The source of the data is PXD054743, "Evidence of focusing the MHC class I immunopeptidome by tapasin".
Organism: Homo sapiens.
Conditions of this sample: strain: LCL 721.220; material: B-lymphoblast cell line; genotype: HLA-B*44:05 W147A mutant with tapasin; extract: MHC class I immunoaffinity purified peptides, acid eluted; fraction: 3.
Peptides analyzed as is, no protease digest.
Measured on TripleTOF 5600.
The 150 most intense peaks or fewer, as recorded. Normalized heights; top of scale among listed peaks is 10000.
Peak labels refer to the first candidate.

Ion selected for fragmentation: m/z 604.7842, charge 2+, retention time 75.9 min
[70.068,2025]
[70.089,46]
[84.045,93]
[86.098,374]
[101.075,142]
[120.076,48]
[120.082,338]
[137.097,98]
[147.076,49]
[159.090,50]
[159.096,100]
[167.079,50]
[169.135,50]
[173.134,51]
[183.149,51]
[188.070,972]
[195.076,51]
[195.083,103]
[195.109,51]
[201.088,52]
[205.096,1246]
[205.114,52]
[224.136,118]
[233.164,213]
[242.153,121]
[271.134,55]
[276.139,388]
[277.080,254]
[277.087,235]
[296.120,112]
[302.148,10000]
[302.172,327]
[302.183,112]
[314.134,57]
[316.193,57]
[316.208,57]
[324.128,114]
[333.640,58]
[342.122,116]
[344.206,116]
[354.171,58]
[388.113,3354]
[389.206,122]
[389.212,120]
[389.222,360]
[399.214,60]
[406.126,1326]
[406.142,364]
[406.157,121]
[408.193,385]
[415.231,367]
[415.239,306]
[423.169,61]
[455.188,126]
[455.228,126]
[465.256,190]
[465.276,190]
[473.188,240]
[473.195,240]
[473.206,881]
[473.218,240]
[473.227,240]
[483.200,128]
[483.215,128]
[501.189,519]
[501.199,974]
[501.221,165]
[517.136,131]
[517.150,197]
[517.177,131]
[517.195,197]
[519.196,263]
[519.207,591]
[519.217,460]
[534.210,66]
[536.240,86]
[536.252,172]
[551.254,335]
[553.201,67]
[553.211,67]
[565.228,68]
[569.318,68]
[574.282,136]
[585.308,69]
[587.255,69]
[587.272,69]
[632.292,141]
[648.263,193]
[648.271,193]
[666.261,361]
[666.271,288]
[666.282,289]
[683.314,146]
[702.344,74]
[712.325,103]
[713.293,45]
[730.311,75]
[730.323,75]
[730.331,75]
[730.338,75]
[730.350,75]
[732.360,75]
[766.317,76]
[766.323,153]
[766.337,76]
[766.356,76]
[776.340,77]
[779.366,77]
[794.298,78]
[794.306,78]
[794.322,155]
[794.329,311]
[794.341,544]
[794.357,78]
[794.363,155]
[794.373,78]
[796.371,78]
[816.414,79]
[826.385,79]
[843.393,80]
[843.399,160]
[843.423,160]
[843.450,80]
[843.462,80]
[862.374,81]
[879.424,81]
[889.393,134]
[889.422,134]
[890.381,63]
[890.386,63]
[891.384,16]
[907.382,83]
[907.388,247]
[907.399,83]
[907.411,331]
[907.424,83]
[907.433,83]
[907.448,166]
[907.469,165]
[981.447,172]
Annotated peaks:
* 205.096 = y1
* 302.148 = y2
* 415.231 = y3
* 406.126 = b3
* 519.207 = b4
* 666.282 = b5
* 794.341 = b6
* 907.411 = b7
* 342.122 = b3-64
* 388.113 = b3-18
* 501.199 = b4-18
* 648.271 = b5-18
* 730.338 = b6-64
* 843.423 = b7-64
* 889.393 = b7-18
* 890.381 = b7-17
* 766.337 = a6
* 879.424 = a7
* 242.153 = QI internal
* 277.087 = EM(ox) internal
* 389.212 = IFQ internal
* 408.193 = M(ox)IF internal
* 536.252 = M(ox)IFQ internal
* 84.045 = imm. E-18
* 86.098 = imm. L/I
* 120.082 = imm. F
* 159.090 = imm. W
* 890.386 = b7-18 isotope
* 891.384 = b7-18 2nd isotope
Sequence: EEM(ox)IFQIPW (99%)
Modifications: oxidation on M3
Chemical formula: C57H81N11O16S
Calculated mass: 1207.5583 Da
Precursor mass error: -3.7 ppm
Matched intensity: 54%
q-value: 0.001
From protein: Interferon regulatory factor 1 (IRF1, P10914)
Protein positions: 30-38
Neutral mass: 1207.554 Da
Order not shown by the fragments: E1-M3